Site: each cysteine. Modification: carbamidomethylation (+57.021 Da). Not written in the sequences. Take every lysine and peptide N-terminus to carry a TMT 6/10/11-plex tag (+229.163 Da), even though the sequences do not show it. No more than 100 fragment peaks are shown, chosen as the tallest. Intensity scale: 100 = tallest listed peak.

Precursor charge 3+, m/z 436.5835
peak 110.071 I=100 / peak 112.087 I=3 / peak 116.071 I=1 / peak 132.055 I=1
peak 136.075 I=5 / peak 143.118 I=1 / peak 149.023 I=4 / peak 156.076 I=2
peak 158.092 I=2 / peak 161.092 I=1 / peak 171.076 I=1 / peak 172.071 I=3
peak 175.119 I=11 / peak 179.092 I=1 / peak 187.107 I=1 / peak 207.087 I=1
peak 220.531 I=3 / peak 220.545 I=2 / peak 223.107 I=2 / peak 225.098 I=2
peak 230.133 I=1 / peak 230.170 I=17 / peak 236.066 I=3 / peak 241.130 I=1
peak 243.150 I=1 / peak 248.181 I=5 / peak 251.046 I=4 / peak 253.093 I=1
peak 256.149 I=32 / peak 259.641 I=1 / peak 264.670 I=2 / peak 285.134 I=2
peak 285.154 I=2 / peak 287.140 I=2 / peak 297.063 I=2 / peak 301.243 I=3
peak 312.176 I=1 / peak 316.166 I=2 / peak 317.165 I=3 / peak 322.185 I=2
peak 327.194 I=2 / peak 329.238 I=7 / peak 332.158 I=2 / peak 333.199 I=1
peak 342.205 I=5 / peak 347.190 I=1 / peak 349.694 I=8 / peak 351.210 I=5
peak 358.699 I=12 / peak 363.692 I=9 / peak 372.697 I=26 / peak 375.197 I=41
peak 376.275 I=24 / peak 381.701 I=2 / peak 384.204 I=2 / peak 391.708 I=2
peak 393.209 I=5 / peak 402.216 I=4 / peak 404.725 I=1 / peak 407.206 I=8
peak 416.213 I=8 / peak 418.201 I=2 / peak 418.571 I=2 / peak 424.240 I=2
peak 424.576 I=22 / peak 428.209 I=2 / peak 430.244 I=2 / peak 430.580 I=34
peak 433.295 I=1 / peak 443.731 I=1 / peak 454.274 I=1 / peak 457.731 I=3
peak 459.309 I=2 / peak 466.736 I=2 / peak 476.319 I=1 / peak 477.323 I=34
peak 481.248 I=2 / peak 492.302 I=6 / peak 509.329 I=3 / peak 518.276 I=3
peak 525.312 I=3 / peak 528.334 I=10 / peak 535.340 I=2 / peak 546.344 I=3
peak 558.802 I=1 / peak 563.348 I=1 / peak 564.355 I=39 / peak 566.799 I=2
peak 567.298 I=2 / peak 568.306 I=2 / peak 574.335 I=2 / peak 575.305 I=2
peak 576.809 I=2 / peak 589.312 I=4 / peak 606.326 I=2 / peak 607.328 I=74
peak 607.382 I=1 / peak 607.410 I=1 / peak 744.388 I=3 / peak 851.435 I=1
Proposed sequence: VYDHSTK (confidence 99%)
Modified residues: only the fixed ones
Chemical formula: C53[13C]8H96N12[15N]2O17
Mass error: -0.0 ppm
Intensity explained: 61%
Backbone bonds with an ion: 6 of 6
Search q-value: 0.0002
From protein: OmpH family outer membrane protein (DQK91_20255, A0A6P1ZAS1)
Peak assignments:
* 110.071 = imm. H
* 136.075 = imm. Y
* 207.087 = HS-H2O internal
* 225.098 = HS internal
* 230.170 = intact tag
* 253.093 = DH internal
* 301.243 = a1
* 329.238 = b1
* 342.205 = y4-H2O++
* 351.210 = y4++
* 363.692 = b4-H2O++
* 372.697 = b4++
* 376.275 = y1
* 407.206 = b5-H2O++
* 416.213 = b5++
* 430.580 = precursor-H2O+++
* 457.731 = b6-H2O++
* 459.309 = y2-H2O
* 466.736 = b6++
* 477.323 = y2
* 481.248 = y6-H2O++
* 492.302 = b2
* 546.344 = y3-H2O
* 564.355 = y3
* 589.312 = b3-H2O
* 607.328 = b3
* 744.388 = b4

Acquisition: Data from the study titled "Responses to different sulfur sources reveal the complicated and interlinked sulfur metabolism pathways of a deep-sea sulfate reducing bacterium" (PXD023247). The sample derives from Oceanidesulfovibrio marinus. Sample conditions: run type: fraction series; strain: CS1; material: cells. Protease used: trypsin. Note that the data were acquired on Q Exactive Plus with HCD fragmentation.